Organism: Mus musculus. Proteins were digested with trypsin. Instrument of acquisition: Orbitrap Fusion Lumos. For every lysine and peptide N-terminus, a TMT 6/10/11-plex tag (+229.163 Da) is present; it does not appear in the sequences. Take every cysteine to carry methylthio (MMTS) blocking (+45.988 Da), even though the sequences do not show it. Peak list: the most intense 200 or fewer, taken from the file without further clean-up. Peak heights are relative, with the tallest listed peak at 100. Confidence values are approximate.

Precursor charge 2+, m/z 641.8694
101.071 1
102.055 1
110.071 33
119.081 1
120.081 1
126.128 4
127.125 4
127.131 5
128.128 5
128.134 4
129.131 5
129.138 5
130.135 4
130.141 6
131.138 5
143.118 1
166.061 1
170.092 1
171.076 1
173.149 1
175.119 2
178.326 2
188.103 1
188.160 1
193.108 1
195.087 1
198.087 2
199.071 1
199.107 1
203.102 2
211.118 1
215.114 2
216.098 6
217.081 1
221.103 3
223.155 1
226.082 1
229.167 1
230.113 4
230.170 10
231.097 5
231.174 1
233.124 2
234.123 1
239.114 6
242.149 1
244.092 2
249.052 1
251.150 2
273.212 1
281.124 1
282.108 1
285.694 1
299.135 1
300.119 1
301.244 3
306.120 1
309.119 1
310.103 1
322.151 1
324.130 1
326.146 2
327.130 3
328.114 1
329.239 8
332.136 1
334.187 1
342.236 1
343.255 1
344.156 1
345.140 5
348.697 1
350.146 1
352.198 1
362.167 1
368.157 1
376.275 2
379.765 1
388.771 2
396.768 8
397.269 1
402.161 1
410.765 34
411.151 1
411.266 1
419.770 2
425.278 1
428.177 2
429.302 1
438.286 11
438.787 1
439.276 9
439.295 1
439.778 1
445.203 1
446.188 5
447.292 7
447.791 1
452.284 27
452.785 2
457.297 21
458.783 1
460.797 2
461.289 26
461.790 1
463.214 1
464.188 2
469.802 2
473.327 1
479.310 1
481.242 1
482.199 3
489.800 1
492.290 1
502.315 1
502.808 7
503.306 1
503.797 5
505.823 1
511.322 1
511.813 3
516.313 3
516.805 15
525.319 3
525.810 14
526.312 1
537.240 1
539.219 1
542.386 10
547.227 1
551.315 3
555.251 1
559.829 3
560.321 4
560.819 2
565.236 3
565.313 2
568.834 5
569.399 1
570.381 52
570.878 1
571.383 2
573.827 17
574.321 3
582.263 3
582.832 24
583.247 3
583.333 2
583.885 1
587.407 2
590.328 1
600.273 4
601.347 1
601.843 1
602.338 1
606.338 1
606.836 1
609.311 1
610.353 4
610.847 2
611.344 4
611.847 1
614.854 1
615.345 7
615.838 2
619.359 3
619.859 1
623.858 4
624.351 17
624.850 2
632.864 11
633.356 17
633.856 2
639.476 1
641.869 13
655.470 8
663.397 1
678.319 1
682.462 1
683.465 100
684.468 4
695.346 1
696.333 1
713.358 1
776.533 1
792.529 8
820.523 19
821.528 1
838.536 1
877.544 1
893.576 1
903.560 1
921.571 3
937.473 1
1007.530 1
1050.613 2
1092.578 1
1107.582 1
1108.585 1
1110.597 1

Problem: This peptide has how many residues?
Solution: Peptide length = 9 residues.

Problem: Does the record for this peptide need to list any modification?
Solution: Negative.

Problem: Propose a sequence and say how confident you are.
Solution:
1) VQLLHTQNT [0.99]

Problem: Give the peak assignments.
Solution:
- 101.071: imm. Q
- 102.055: y1-H2O
- 110.071: imm. H
- 126.128: reporter
- 127.125: reporter
- 127.131: reporter
- 128.128: reporter
- 128.134: reporter
- 129.131: reporter
- 129.138: reporter
- 130.135: reporter
- 130.141: reporter
- 131.138: reporter
- 211.118: int(HT-CO)
- 216.098: y2-H2O
- 217.081: y2-NH3
- 221.103: int(HT-H2O)
- 223.155: int(LH-CO)
- 230.113: int(TQ)
- 230.170: tag ion
- 231.174: tag ion isotope
- 239.114: int(HT)
- 242.149: int(QL)
- 251.150: int(LH)
- 301.244: a1
- 329.239: b1
- 334.187: int(LHT-H2O)
- 344.156: y3-H2O
- 345.140: y3-NH3
- 352.198: int(LHT)
- 362.167: y3
- 410.765: b5++
- 411.266: b5++ isotope
- 429.302: a2
- 445.203: y4-H2O
- 446.188: y4-NH3
- 452.284: b6-H2O++
- 452.785: b6-H2O++ isotope
- 457.297: b2
- 461.289: b6++
- 461.790: b6++ isotope
- 463.214: y4
- 492.290: int(QLLH)
- 516.313: b7-H2O++
- 516.805: b7-NH3++
- 525.319: b7++
- 542.386: a3
- 570.381: b3
- 571.383: b3 isotope
- 573.827: b8-NH3++
- 582.263: y5-H2O
- 583.247: y5-NH3
- 600.273: y5
- 632.864: prec-H2O++
- 633.356: prec-NH3++
- 633.856: prec-NH3++ isotope
- 641.869: prec++
- 655.470: a4
- 683.465: b4
- 684.468: b4 isotope
- 695.346: y6-H2O
- 696.333: y6-NH3
- 713.358: y6
- 792.529: a5
- 820.523: b5
- 821.528: b5 isotope
- 893.576: a6
- 903.560: b6-H2O
- 921.571: b6
- 937.473: y8-NH3

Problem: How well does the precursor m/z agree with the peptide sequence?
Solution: The error is -0.1 ppm relative to the theoretical m/z of 641.8695.

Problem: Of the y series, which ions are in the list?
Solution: y3, y4, y5 and y6.